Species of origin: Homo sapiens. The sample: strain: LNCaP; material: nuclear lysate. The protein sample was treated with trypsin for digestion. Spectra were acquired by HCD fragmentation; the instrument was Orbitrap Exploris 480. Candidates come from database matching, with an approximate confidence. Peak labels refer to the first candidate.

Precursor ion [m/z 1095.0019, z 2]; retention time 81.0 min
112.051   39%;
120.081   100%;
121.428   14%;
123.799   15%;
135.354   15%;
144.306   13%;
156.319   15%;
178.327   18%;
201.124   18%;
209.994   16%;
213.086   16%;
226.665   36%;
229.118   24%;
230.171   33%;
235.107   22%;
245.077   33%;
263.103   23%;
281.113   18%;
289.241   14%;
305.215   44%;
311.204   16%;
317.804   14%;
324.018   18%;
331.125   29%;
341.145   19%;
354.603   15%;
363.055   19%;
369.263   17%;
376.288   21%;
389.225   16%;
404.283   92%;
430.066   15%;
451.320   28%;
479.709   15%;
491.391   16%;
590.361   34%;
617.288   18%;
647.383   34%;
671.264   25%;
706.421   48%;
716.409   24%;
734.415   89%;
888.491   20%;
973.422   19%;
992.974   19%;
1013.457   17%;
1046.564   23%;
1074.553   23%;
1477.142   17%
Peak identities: imm F = 120.081, y2-H2O = 263.103, y2 = 281.113, intact tag = 305.215, internal GTGD = 331.125, internal PGGE = 341.145, a1 = 376.288, b1 = 404.283, b2 = 590.361, b3 = 647.383, a4 = 706.421, b4-H2O = 716.409, b4 = 734.415, b6 = 888.491, a8 = 1046.564, b8 = 1074.553
Sequences that fit:
#1 [+304.2071]-VWGSPGGEGTGDLDEFDF (0.90)
Modifications: a TMTpro tag on the N-terminus | Theoretical neutral mass: 2187.9921 Da | Error: -1.3 ppm | Share of listed intensity explained: 50% | Backbone bonds with an ion: 7 of 17 | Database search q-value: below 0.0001 | Source protein: Protein OS-9 (OS9, Q13438) | Residues whose order the peaks leave open: P5-G6, G7-E8, G9-F16, D17-F18